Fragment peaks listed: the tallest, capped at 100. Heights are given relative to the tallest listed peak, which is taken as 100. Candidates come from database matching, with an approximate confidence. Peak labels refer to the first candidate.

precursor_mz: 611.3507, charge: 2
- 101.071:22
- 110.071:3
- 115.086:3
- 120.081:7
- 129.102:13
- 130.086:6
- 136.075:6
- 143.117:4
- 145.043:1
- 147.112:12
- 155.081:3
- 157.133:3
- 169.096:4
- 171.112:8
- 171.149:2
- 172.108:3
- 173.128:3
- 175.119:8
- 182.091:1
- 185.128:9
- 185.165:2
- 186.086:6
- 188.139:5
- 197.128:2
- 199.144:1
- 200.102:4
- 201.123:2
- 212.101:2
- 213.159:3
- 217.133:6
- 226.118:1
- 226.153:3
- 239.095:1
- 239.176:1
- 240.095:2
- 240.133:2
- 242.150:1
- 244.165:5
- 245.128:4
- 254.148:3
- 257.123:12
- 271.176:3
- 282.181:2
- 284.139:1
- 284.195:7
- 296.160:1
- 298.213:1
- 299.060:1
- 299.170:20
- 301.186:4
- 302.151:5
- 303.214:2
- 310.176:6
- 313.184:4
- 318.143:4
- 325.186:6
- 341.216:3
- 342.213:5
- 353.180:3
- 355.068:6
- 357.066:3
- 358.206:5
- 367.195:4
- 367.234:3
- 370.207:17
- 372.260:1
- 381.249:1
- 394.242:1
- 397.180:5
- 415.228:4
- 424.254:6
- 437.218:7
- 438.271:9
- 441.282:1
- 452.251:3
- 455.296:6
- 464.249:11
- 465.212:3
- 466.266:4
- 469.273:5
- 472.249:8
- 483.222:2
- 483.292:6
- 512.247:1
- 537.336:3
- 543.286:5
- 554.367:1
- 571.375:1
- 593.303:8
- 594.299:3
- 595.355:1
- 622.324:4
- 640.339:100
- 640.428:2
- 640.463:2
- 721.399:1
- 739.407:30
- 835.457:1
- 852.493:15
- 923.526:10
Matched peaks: y8 at 640.339 | y9 at 739.407 | imm(Q) at 101.071 | b3 at 299.170 | b4 at 370.207 | y10 at 852.493 | y1-H2O at 129.102 | internal GQA at 257.123 | y1 at 147.112 | y11 at 923.526 | internal AL at 185.128 | y6 at 472.249 | b2 at 171.112 | internal ALV at 284.195 | internal VPAG at 325.186 | y1-NH3 at 130.086 | a5 at 455.296 | internal GQ at 186.086 | b5 at 483.292 | y2 at 244.165 | a4 at 342.213 | y4 at 358.206 | internal PAGGGG at 397.180 | y7 at 543.286 | y3 at 301.186 | internal QA at 200.102 | internal QAL at 313.184 | b5-NH3 at 466.266 | y5 at 415.228 | a2 at 143.117 | internal PA at 169.096 | b4-NH3 at 353.180 | internal QA-CO at 172.108 | internal LV at 213.159 | internal GP at 155.081 | internal AL-CO at 157.133 | a3 at 271.176 | y2-H2O at 226.153 | internal LV-CO at 185.165 | internal VP at 197.128 | internal GGP at 212.101 | y10-NH3 at 835.457 | internal PAG at 226.118 | internal ALVP at 381.249
Likeliest peptide: LGQALVPAGGGGPK
Certainty: 99%
Calculated monoisotopic mass: 1220.6877 Da; Mass error: -0.7 ppm; Bond coverage: 12 of 13; From protein: Uncharacterized protein (PCOR1329_LOCUS55301, A0ABN9V9T0); Location: 347-360; Order not fixed by the main ion series: L1-G2

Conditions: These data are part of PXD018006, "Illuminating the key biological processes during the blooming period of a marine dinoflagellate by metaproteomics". Derived from Prorocentrum donghaiense. The sample: material: cells (field phytoplankton); setting: coastal sea, dinoflagellate bloom area; extract: tryptic peptides, high-pH reversed-phase fraction. Proteins were cut into peptides with trypsin. Measured on Q Exactive HF (HCD).